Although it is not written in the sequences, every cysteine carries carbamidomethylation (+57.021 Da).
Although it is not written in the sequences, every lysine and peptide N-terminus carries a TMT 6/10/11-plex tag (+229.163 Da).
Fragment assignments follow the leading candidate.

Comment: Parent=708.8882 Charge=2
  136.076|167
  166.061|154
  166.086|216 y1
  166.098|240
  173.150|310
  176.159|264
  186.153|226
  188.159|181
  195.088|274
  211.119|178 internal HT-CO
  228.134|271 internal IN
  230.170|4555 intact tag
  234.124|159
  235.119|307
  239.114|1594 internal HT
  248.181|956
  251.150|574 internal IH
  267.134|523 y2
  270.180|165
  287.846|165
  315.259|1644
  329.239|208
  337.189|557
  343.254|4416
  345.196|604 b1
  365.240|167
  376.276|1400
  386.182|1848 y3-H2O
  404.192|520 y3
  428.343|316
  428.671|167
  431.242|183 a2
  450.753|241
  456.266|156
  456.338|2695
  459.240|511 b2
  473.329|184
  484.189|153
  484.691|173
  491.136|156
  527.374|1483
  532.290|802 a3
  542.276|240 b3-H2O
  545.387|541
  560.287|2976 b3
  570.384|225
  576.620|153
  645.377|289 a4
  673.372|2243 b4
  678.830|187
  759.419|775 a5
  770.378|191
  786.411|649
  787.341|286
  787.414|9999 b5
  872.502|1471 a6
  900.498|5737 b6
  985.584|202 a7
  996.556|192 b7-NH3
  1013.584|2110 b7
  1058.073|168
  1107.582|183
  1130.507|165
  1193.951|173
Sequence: DNTINLIHTF
Est. probability: 0.99
Close rivals: none found
Mods: only the fixed ones | Molecular formula: C61[13C]4H102N15[15N]O19 | Monoisotopic mass: 1415.7612 Da | Mass error: +0.5 ppm | Cleavages seen: 9 of 9 | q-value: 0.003 | From protein: Actin-related protein 2/3 complex subunit 2 (ARPC2, O15144) | Species: Homo sapiens | Cleavage: one end was not made by the enzyme

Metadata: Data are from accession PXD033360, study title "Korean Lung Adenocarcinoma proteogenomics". The material is from Homo sapiens. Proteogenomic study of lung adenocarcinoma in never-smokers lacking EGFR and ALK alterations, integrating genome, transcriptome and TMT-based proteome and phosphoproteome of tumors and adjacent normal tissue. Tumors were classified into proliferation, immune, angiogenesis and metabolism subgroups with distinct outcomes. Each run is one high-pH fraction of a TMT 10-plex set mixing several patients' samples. The proteins underwent trypsin digestion. Spectra from Q Exactive, fragmentation method HCD.